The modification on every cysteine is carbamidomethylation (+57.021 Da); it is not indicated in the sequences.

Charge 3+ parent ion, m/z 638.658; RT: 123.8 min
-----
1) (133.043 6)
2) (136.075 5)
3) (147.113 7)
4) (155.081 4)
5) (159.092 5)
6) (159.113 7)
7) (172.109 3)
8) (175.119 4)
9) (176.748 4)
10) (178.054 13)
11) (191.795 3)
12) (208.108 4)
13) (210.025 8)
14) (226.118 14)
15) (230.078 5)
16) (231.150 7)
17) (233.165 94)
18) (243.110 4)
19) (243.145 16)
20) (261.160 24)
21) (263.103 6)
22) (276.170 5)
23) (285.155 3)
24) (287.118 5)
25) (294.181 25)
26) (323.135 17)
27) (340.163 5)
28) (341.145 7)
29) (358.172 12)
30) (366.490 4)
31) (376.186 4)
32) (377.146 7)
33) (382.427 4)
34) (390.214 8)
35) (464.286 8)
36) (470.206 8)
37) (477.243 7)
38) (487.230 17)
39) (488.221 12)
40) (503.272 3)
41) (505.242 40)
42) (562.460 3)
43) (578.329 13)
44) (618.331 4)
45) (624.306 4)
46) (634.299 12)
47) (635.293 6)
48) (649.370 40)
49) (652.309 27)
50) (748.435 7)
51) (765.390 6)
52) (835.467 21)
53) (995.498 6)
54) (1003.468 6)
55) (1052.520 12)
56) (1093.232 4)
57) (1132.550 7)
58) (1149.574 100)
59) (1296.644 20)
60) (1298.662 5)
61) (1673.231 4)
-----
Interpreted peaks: [(1149.57, "y11"), (233.17, "a2"), (649.37, "y6"), (505.24, "FDNK internal"), (294.18, "y2"), (261.16, "b2"), (835.47, "y8"), (1296.64, "y12"), (243.15, "NK internal"), (578.33, "y5"), (358.17, "b3-18"), (1052.52, "y10"), (390.21, "NKF internal"), (464.29, "y4"), (748.44, "y7"), (1132.55, "y11-17"), (377.15, "FDN internal"), (147.11, "y1"), (263.10, "FD internal"), (995.50, "y9"), (133.04, "C(cam) immonium"), (765.39, "b6"), (276.17, "y2-18"), (230.08, "DN internal"), (243.11, "ANG internal"), (376.19, "b3"), (618.33, "b5"), (155.08, "PG internal"), (285.16, "VAN internal")]
Hits: {"IFDNKFPGCSVANGLFK": 0.99}
Mods: only the fixed ones | Monoisotopic mass: 1912.9506 Da | Bonds covered: 13 of 16 | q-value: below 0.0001 | From protein: Uncharacterized protein (LtaPh_2702300, A0A640KIW7) | Location: 53-69 | Protein's organism: Leishmania tarentolae | Precursor neutral mass: 1912.952 Da | Residues the ladder does not order: I1-F2, N4-K5, G14-L15

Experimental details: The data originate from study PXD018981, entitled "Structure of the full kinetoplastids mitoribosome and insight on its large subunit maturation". Organisms in this study: Leishmania tarentolae and Trypanosoma cruzi cruzi. The proteins underwent trypsin digestion. The mass spectrometer used for acquisition was Q Exactive.